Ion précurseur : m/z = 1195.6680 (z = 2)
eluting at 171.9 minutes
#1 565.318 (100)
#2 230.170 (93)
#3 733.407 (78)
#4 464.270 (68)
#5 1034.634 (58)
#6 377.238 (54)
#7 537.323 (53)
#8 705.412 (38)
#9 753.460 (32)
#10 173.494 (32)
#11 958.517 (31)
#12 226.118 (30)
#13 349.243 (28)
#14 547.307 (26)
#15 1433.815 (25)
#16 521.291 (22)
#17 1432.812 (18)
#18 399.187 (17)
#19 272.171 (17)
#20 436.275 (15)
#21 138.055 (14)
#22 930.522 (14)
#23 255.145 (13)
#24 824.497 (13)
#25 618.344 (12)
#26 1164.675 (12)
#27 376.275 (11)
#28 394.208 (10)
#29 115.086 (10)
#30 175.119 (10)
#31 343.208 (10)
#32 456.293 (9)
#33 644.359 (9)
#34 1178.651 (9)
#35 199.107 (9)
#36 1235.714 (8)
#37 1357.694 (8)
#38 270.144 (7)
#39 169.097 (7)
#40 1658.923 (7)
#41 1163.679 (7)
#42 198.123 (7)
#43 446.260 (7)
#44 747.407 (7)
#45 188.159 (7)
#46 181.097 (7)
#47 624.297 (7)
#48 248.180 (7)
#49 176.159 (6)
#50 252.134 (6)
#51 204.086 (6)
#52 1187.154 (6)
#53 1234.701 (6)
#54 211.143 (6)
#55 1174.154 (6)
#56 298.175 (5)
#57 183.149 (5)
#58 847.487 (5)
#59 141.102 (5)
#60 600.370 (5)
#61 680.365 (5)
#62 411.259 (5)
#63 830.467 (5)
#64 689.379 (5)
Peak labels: 141.10 (PA-28 internal) | 169.10 (PA internal) | 175.12 (y1) | 181.10 (TP-18 internal) | 183.15 (PL-28 internal) | 198.12 (PQ-28 internal) | 199.11 (TP internal) | 211.14 (PL internal) | 226.12 (PQ internal) | 230.17 (cleaved tag) | 252.13 (TPA-18 internal) | 255.15 (y2-17) | 270.14 (TPA internal) | 272.17 (y2) | 298.18 (PTV internal) | 343.21 (y3) | 349.24 (a1) | 377.24 (b1) | 394.21 (PAPQ internal) | 399.19 (PTAE internal) | 411.26 (PTVL internal) | 436.28 (a2) | 446.26 (b2-18) | 456.29 (y4) | 464.27 (b2) | 537.32 (a3) | 547.31 (b3-18) | 565.32 (b3) | 624.30 (PQPTAE internal) | 644.36 (b4-18) | 705.41 (a5) | 733.41 (b5) | 753.46 (y7) | 824.50 (y8) | 830.47 (b6) | 930.52 (a7) | 958.52 (b7) | 1034.63 (y10) | 1163.68 (y11) | 1187.15 (parent-17^2+) | 1432.81 (y14) | 1433.82 (y14 isotope)
Call: [+229.1629]-FSTPAPQPTAEPLAPTVLAPR (confidence 99%)
Modifications: a TMT 6/10/11-plex tag on the N-terminus; Chemical formula: C107[13C]4H177N26[15N]O31; Theoretical neutral mass: 2389.3208 Da; Precursor error: +0.3 ppm; Bonds covered: 14 of 20; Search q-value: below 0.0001; Observed mass: 2389.321 Da; Order not fixed by the main ion series: P4-A5, P8-A10, P12-L13, P15-V17

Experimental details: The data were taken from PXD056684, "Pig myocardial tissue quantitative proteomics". Taxon: Sus scrofa domesticus. Sample conditions: strain: Large White; material: myocardial tissue. For digestion, trypsin was used. MS instrument: Orbitrap Fusion | fragmentation: HCD.